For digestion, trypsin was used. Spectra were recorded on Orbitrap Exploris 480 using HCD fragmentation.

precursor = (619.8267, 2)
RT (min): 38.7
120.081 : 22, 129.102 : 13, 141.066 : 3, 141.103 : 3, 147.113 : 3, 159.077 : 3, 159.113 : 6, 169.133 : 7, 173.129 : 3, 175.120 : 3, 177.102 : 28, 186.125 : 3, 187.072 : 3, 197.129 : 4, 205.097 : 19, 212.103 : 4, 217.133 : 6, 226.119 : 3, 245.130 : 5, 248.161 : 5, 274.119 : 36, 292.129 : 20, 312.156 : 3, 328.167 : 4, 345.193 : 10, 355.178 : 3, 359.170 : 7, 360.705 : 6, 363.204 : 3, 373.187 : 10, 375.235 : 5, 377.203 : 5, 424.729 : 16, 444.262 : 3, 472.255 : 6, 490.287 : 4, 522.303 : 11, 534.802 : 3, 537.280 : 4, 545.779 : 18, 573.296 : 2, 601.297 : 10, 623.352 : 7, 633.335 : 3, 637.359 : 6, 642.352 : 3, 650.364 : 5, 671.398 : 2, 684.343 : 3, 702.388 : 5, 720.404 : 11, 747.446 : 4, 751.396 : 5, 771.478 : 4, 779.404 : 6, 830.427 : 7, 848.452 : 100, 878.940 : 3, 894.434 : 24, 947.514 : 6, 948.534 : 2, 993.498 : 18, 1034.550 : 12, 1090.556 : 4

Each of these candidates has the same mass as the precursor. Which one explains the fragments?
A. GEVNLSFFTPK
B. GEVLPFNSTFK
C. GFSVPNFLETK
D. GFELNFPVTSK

Candidate C. Totals of matched b and y ions: 3 for A, 2 for B, 12 for C and 3 for D.

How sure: secure
Identified fragments: 120.08 (imm(F)) | 129.10 (y1-H2O) | 147.11 (y1) | 169.13 (int VP-CO) | 177.10 (a2) | 197.13 (int VP) | 205.10 (b2) | 212.10 (int PN) | 248.16 (y2) | 274.12 (b3-H2O) | 292.13 (b3) | 359.17 (int PNF) | 373.19 (b4-H2O) | 377.20 (y3) | 424.73 (y7 2+) | 472.26 (int PNFL) | 490.29 (y4) | 601.30 (int PNFLE) | 637.36 (y5) | 751.40 (y6) | 848.45 (y7) | 947.51 (y8) | 1034.55 (y9)